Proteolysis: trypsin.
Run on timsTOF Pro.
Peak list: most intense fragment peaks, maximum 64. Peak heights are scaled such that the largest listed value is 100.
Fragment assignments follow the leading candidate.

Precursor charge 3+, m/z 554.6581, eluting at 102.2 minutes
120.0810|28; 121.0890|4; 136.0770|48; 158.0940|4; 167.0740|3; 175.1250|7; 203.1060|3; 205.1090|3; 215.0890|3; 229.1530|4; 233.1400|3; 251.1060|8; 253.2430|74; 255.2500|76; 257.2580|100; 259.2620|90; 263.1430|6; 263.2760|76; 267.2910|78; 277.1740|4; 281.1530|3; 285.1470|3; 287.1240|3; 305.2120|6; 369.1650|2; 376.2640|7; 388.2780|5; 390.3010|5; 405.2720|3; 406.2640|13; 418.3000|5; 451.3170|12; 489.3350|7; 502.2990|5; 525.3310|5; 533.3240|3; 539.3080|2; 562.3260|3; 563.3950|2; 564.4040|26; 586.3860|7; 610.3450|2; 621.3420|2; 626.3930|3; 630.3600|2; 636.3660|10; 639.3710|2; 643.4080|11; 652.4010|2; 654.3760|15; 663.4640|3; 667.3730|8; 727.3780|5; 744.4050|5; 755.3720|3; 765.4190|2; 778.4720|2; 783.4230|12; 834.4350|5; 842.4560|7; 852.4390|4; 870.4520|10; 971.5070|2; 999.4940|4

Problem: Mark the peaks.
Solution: imm F = 120.08; tag ion = 305.21; b1 = 406.26; y1 = 451.32; a2 = 525.33; y2 = 564.40; a3 = 626.39; b3-H2O = 636.37; b3 = 654.38; y3 = 663.46; b4-H2O = 765.42; b4 = 783.42; a5 = 842.46; b5-H2O = 852.44; b5 = 870.45; b6 = 999.49

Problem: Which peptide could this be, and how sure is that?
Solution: [TMTpro]-TFTESEVLK[TMTpro]
How sure: 0.99